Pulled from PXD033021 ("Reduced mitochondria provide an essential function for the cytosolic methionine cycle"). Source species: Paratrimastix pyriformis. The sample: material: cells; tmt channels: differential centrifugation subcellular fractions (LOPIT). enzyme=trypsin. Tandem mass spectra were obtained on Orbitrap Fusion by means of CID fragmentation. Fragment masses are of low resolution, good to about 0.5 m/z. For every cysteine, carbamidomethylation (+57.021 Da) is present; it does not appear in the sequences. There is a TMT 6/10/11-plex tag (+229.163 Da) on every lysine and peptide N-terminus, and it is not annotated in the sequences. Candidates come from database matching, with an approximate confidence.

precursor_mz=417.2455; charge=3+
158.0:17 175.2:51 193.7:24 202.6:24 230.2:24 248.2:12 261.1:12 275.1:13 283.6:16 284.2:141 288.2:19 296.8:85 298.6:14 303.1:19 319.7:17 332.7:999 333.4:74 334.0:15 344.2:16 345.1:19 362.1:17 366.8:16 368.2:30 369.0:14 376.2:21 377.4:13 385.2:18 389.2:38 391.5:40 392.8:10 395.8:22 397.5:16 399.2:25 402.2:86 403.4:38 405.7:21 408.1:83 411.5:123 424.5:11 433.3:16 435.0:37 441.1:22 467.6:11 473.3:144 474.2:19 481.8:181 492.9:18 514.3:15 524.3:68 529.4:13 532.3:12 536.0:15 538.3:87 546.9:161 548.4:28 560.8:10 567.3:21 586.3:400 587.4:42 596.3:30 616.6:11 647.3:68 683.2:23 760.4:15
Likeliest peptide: RYDIANLR
Reliability: 0.99
Next best: n/a
Modified residues: only the fixed ones
Molecular formula: C52[13C]4H93N16[15N]O15
Mass error: +0.4 ppm
Matched intensity: 61%
Bonds covered: 6 of 7
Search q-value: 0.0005
Residues the ladder does not order: Y2-D3
What each peak is: 175.2: y1 +R, 402.2: y3 +NL, 473.3: y4 +A, 586.3: y5 +I, 193.7: b1++ +R, 332.7: b3++ +YD, 389.2: b4++ +I, 481.8: b6++ +AN, 538.3: b7++ +L, 647.3: b3-NH3, 411.5: prec-H2O+++, 474.2: y4 isotope, 587.4: y5 isotope